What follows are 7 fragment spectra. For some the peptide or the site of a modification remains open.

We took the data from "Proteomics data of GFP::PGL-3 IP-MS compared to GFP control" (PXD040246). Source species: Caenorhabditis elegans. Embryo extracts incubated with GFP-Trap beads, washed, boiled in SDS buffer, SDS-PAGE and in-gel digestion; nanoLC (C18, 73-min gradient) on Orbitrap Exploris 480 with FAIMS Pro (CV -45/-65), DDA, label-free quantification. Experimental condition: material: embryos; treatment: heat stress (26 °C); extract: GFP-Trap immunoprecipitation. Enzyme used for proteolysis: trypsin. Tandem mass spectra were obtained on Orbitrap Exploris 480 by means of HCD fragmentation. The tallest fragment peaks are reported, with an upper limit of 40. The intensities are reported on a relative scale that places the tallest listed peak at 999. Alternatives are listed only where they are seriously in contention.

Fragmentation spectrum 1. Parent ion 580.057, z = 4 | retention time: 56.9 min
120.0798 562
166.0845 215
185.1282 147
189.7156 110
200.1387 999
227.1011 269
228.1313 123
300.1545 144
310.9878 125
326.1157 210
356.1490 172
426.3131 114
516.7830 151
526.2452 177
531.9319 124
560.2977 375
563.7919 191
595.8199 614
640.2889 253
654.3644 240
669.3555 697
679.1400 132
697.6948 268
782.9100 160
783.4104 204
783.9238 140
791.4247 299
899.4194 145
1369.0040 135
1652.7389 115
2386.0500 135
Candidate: NLPEEGINIFASQLHAHLTGR
Chance of being right: 0.90
Also possible: none close
Species: Caenorhabditis elegans | Precursor neutral mass: 2316.199 Da | Residues the ladder does not order: N1-L2, P3-G6, N8-I9, Q13-L14, A16-R21
Peak assignments:
120.0798  imm. F
200.1387  a2
227.1011  int PE
228.1313  b2
300.1545  int EGI
516.7830  y9^2+
526.2452  int PEEGI
560.2977  y10^2+
595.8199  y11^2+
640.2889  b6
654.3644  y6
669.3555  y12^2+
782.9100  y14^2+
783.4104  y14^2+ 13C
791.4247  y7

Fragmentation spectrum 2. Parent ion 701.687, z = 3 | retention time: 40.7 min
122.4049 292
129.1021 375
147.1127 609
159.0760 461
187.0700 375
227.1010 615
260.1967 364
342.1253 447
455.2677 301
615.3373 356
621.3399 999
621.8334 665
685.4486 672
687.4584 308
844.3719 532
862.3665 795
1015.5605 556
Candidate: GESEKETTPEDSQLQALLK
Chance of being right: 0.90
Also possible: none close
Species: Caenorhabditis elegans | Precursor neutral mass: 2102.039 Da | Residues the ladder does not order: G1-E2, S3-T8, P9-E10, D11-Q13, L14-L17
Peak assignments:
129.1021  y1-H2O
147.1127  y1
159.0760  a2
187.0700  b2
227.1010  int PE
260.1967  y2
342.1253  int PED
621.3399  y11^2+
685.4486  y6
844.3719  b8-H2O
862.3665  b8
1015.5605  y9

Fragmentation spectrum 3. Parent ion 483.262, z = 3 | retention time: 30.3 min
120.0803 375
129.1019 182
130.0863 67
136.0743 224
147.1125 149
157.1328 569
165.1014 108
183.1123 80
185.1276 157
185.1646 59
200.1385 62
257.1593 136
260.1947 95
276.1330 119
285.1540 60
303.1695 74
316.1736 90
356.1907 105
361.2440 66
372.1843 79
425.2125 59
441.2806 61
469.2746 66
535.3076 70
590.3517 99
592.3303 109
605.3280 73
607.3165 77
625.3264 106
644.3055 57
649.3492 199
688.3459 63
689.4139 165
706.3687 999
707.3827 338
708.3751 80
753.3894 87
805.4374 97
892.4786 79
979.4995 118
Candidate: AIGGGLSSVGGGSSTIK
Chance of being right: 0.99
Also possible: none close
Species: Homo sapiens | Precursor neutral mass: 1446.764 Da | Residues the ladder does not order: A1-I2
Peak assignments:
129.1019  y1-H2O
130.0863  y1-NH3
147.1125  y1
157.1328  a2
185.1276  b2
260.1947  y2
285.1540  int IGGG
316.1736  y7-H2O^2+
356.1907  b5
361.2440  y3
441.2806  a6
469.2746  b6
535.3076  y5
592.3303  y6
625.3264  b8-H2O
649.3492  y7
706.3687  y8
805.4374  y9
979.4995  y11

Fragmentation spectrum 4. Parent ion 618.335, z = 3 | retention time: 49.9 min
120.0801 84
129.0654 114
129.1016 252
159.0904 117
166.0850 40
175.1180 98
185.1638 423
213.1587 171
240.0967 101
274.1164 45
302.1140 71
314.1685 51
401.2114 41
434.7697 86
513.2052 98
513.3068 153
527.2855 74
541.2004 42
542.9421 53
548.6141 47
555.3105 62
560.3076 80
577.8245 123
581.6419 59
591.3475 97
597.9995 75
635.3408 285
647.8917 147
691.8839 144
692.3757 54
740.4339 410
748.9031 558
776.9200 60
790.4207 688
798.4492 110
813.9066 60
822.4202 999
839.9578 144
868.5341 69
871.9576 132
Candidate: EQDWIEAIKPVIQQR
Chance of being right: 0.90
Also possible: none close
Species: Caenorhabditis elegans | Precursor neutral mass: 1851.983 Da | Residues the ladder does not order: E1-Q2, D3-W4, E6-I8, P10-Q14
Peak assignments:
159.0904  imm. W
175.1180  y1
240.0967  b2-H2O
314.1685  int IEA
434.7697  y7^2+
527.2855  y4-NH3
541.2004  b4-H2O
591.3475  y10^2+
647.8917  y11^2+
740.4339  y6
798.4492  y13^2+
839.9578  b14^2+
868.5341  y7

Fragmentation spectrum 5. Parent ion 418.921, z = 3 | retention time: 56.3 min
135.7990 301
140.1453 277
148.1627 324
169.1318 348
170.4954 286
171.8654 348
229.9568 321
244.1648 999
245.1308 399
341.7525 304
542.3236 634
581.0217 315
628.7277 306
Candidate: LMLLEIAQVPK
Chance of being right: 0.90
Also possible: none close
Species: Caenorhabditis elegans | Precursor neutral mass: 1253.741 Da | Residues the ladder does not order: L1-M2, L3-I6, A7-V9, P10-K11
Peak assignments:
244.1648  y2
245.1308  b2
542.3236  y5

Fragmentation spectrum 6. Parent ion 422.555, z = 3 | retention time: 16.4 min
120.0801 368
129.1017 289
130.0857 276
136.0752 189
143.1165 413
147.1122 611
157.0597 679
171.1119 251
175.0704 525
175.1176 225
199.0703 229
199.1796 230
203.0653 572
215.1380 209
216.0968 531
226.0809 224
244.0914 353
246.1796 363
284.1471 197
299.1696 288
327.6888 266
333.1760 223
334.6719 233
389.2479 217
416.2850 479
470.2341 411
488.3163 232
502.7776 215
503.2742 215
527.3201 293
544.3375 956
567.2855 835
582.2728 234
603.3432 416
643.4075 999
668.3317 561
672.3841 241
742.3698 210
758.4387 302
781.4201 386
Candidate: NEQLITPHGEK
Chance of being right: 0.99
Also possible: none close
Species: Caenorhabditis elegans | Precursor neutral mass: 1264.643 Da | Residues the ladder does not order: N1-E2, Q3-L4, G9-E10
Peak assignments:
129.1017  y1-H2O
130.0857  y1-NH3
147.1122  y1
216.0968  a2
226.0809  b2-H2O
244.0914  b2
284.1471  y5^2+
333.1760  y3
334.6719  y6^2+
470.2341  y4
502.7776  y9-H2O^2+
503.2742  y9-NH3^2+
567.2855  y5
668.3317  y6
781.4201  y7

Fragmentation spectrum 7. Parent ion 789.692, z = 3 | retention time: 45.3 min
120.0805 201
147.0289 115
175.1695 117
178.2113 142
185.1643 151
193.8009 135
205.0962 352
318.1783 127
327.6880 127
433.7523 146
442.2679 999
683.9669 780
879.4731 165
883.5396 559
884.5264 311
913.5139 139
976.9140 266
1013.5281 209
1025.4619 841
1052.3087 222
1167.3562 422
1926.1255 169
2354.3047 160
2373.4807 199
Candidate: FGLPSDDDDEYDDPRELIQK
Chance of being right: 0.60
Also possible: none close
Precursor neutral mass: 2366.054 Da
Peak assignments:
120.0805  imm. F
205.0962  b2
318.1783  b3
433.7523  y7-NH3^2+
442.2679  y7^2+
683.9669  y17^3+
883.5396  y7
976.9140  y16^2+